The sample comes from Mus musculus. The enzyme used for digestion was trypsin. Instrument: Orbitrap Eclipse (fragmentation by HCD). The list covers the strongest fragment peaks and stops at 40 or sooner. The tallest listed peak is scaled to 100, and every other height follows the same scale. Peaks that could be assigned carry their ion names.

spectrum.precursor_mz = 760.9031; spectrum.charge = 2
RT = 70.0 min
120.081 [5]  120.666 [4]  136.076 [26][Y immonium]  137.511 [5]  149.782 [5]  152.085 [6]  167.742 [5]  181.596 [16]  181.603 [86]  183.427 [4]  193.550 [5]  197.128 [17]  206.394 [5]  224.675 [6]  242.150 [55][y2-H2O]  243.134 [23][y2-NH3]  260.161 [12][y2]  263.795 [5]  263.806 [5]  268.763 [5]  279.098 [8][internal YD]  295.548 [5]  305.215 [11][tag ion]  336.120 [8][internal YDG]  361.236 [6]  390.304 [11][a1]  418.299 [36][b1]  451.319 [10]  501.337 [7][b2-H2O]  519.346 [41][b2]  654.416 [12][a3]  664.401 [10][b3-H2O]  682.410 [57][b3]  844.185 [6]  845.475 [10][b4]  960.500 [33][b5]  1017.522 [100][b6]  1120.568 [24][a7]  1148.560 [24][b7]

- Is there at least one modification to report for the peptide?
  Yes, a TMTpro tag on the N-terminus.

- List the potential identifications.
  [TMTpro]-LTYYDGMIQL, 99%

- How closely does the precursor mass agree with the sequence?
  That is an error of 0.0 ppm, since the calculated m/z is 760.9031.